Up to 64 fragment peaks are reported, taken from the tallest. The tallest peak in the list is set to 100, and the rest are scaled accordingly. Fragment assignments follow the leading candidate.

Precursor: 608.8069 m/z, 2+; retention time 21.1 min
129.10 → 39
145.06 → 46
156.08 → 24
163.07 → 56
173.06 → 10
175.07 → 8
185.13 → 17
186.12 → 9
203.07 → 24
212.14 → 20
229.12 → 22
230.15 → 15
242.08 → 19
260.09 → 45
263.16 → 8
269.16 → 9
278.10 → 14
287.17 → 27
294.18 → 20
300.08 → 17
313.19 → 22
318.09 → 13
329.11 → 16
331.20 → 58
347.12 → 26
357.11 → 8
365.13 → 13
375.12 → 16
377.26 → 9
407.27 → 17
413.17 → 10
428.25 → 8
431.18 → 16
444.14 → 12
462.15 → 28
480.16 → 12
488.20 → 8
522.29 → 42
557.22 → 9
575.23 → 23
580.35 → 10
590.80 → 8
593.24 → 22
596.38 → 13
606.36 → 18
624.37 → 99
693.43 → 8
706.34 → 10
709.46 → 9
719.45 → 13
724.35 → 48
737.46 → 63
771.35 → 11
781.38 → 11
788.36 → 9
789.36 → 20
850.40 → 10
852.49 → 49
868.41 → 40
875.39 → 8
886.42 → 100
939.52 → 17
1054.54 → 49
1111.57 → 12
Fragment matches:
y9: 886.42
b6: 624.37
b7: 737.46
b3: 331.20
y2: 163.07
b10: 1054.54
b8: 852.49
y2-H2O: 145.06
y3-H2O: 260.09
internal PPVLD: 522.29
y9-H2O: 868.41
y5-H2O: 462.15
y4-H2O: 347.12
internal DS: 203.07
y6-H2O: 575.23
internal LD: 229.12
y6: 593.24
b3-H2O: 313.19
internal PPV: 294.18
b2-H2O: 212.14
y8: 789.36
b6-H2O: 606.36
internal PPVL: 407.27
b9: 939.52
internal DSD-H2O: 300.08
internal DSDG: 375.12
internal LDSD: 431.18
b2: 230.15
y3: 278.10
b7-H2O: 719.45
y4: 365.13
internal DSD: 318.09
a6: 596.38
y5: 480.16
b11: 1111.57
y8-H2O: 771.35
internal DG: 173.06
a7: 709.46
b4: 428.25
internal DS-CO: 175.07
Proposed peptide: KTTPPVLDSDGS
Assignment confidence: confident, 99%
PTMs: none
Molecular formula: C51H85N13O21
Monoisotopic mass: 1215.5983 Da
Explained intensity: 77%
Bonds covered: 9 of 11
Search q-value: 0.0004
Neutral mass: 1215.599 Da
Order not shown by the fragments: K1-T2, P5-V6

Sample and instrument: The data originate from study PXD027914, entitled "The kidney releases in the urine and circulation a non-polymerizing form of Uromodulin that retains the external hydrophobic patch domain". Organism: Homo sapiens. Sample conditions: method: Orbitrap Fusion Lumos, chymotrypsin digest, EThcD. The digesting enzyme was chymotrypsin. Fragmentation technique: HCD.